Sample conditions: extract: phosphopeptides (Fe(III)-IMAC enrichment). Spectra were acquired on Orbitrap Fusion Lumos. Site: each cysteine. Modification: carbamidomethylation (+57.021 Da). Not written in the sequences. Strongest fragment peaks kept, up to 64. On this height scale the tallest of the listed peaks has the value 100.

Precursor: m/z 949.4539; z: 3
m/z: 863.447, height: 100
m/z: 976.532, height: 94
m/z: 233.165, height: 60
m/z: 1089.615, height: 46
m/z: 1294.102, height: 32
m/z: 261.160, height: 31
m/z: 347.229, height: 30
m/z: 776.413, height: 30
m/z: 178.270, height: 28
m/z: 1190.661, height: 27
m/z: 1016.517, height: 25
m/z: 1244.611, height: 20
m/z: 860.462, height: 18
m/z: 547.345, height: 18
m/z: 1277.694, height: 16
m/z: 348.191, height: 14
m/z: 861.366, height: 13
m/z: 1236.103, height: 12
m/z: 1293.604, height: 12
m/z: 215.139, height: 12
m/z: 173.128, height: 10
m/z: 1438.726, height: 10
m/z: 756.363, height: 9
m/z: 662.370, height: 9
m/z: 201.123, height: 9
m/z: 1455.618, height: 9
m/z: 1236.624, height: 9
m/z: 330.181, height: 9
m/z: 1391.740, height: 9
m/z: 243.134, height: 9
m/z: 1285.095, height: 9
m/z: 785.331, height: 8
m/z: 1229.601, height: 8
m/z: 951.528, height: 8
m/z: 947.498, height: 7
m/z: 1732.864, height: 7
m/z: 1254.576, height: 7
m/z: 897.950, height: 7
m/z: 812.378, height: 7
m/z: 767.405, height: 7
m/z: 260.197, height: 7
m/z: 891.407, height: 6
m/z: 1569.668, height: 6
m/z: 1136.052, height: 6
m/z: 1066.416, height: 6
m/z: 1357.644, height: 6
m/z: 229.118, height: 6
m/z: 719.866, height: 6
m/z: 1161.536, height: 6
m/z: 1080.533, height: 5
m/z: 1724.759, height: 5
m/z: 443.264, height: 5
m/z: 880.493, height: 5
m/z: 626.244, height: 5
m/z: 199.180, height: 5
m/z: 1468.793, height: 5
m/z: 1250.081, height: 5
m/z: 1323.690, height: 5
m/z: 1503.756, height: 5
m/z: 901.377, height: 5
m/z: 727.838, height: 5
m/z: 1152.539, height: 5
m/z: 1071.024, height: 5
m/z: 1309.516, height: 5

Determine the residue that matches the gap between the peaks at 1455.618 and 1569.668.
Gap: 114.050 | Match: asparagine (N) | Residue mass: 114.043

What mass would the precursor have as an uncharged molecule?
With 1.00728 as the proton mass, (m/z − 1.00728) × 3 = 2845.340 Da.

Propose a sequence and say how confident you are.
FLSLENRSS(ph)PDENSTLLSNDSISLK
Assignment confidence: fairly confident, 95%

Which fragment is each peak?
173.13 [internal LS-CO]; 201.12 [internal LS]; 215.14 [internal TL]; 233.17 [a2+]; 243.13 [internal LE]; 260.20 [y2+]; 261.16 [b2+]; 330.18 [b3-H2O+]; 347.23 [y3+]; 348.19 [b3+]; 443.26 [b4-H2O+]; 547.35 [y5+]; 662.37 [y6+]; 776.41 [y7+]; 785.33 [b13++]; 860.46 [b7+]; 863.45 [y8+]; 947.50 [b8+]; 976.53 [y9+]; 1016.52 [b9-H3PO4+]; 1089.62 [y10+]; 1190.66 [y11+]; 1244.61 [y23-H3PO4++]; 1250.08 [y22++]; 1277.69 [y12+]; 1293.60 [y23++]; 1294.10 [y23++ iso1]; 1357.64 [b12-H3PO4+]; 1391.74 [y13+]; 1455.62 [b12+]; 1503.76 [y14-NH3+]; 1569.67 [b13+]; 1732.86 [y16+]

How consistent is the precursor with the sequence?
The expected m/z is 949.4534, making the error +0.6 ppm.

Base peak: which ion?
m/z 863.447 is y8+: the last 8 residues (SNDSISLK), charge 1+.

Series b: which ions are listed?
b2, b3, b7, b8, b12 and b13.